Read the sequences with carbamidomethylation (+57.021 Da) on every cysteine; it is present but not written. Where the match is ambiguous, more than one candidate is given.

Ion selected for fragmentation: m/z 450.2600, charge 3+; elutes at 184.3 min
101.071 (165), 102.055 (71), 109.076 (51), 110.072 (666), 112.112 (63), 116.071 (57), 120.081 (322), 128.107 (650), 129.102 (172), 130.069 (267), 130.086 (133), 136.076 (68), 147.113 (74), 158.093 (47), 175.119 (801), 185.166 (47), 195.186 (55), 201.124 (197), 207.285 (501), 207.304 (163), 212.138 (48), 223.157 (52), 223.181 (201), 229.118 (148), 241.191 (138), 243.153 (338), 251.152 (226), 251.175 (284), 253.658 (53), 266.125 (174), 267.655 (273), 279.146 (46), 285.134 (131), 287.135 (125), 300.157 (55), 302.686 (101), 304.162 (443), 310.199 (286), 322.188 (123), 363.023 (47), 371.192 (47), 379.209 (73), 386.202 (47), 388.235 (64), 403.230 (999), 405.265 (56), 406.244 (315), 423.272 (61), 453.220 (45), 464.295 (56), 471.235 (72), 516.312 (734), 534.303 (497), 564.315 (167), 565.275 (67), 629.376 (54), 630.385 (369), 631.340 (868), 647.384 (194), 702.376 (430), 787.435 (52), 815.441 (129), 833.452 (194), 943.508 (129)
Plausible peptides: {"[Acetyl]-LLHQLADLVER": 0.99}
Modified residues: acetylation on the N-terminus
Bond coverage: 8 of 10
Protein match: Retinaldehyde dehydrogenase 3 (ALDH1A3, P47895)
Taxon: Homo sapiens
Fragment assignments: 175.119 (y1), 304.162 (y2), 403.230 (y3), 516.312 (y4), 631.340 (y5), 702.376 (y6), 406.244 (b3), 534.303 (b4), 267.655 (b4++), 647.384 (b5), 833.452 (b7), 158.093 (y1-NH3), 287.135 (y2-NH3), 386.202 (y3-NH3), 251.175 (b2-H2O), 388.235 (b3-H2O), 629.376 (b5-H2O), 815.441 (b7-H2O), 128.107 (a1), 241.191 (a2), 201.124 (DL-CO internal), 223.157 (LH-CO internal), 229.118 (DL internal), 251.152 (LH internal), 266.125 (HQ internal), 300.157 (LAD internal), 379.209 (LHQ internal), 101.071 (imm. Q), 102.055 (imm. E), 110.072 (imm. H)

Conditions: The sample was obtained from Homo sapiens. Conditions of this sample: strain: OVISE; material: cultured cells; genotype: ARID1A mutant with tet-inducible wild-type ARID1A; treatment: doxycycline (ARID1A induction); dose: 1 µg/ml; time: 96 h; medium: RPMI 1640 with 10% fetal calf serum. Proteins were subjected to digestion with trypsin. Method used for fragmentation: HCD.